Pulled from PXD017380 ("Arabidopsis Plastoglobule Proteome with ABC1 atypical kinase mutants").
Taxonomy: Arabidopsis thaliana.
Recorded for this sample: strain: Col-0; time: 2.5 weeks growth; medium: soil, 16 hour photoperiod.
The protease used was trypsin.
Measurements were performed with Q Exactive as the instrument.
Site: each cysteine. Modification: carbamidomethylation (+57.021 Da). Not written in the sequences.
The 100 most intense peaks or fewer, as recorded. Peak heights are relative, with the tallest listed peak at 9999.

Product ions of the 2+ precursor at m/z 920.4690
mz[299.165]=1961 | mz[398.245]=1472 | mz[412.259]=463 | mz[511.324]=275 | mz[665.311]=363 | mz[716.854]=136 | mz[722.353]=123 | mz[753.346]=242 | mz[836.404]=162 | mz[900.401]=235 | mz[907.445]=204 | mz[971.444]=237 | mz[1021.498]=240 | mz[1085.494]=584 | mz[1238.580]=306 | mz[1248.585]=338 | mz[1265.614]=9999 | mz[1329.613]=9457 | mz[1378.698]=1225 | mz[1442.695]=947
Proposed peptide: AQVVIPFNAFGTM(ox)AMAR
Estimated confidence: 45%
Other candidates: AQVVIPFNAFGTMAM(ox)AR (confidence 40%)
Annotated peaks for the leading candidate: b4 398.25, b5 511.32, y12^2+ 665.31, y7 753.35, y8 900.40, y9-64 907.45, y9 971.44, y10-64 1021.50, y10 1085.49, y12-64 1265.61, y12 1329.61, y13-64 1378.70, y13 1442.70